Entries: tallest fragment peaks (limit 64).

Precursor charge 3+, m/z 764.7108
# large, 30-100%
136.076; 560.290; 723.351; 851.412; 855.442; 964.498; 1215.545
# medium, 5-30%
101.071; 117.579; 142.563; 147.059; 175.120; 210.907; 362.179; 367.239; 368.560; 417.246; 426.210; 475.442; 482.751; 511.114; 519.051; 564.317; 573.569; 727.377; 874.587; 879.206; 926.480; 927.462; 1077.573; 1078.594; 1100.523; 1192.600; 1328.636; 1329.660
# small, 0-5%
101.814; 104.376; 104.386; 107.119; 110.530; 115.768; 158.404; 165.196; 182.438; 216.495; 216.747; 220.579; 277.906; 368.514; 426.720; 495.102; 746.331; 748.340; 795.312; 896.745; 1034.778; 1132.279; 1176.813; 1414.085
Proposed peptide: [TMT6plex]-SNEYQLIDC[Propionamide]AQYFLER (near certain, 99%)
Mods: a TMT 6/10/11-plex tag on the N-terminus and propionamide on C9; Chemical formula: C99[13C]4H155N24[15N]O32S; Theoretical neutral mass: 2291.1095 Da; Bond coverage: 12 of 15; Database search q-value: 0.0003; Source protein: Guanine nucleotide-binding protein G(olf) subunit alpha (Gnal, Q8CGK7); Residues: 153-168
Assigned peaks:
101.071 imm. Q
136.076 imm. Y
175.120 y1
417.246 y3
560.290 b3
564.317 y4
723.351 b4
727.377 y5
851.412 b5
855.442 y6
926.480 y7
964.498 b6
1077.573 b7
1100.523 y8
1192.600 b8
1215.545 y9
1328.636 y10

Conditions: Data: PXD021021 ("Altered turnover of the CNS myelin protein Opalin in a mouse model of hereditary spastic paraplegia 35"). The sample originates from Mus musculus. Sample conditions: material: brain myelin; mixed conditions: wild type and FA2H knockout at 6, 13 and 17 months. Protease for the digest: trypsin. Analysis was carried out on LTQ Orbitrap Velos. Charge deconvolution was applied to those fragments whose charge was readable.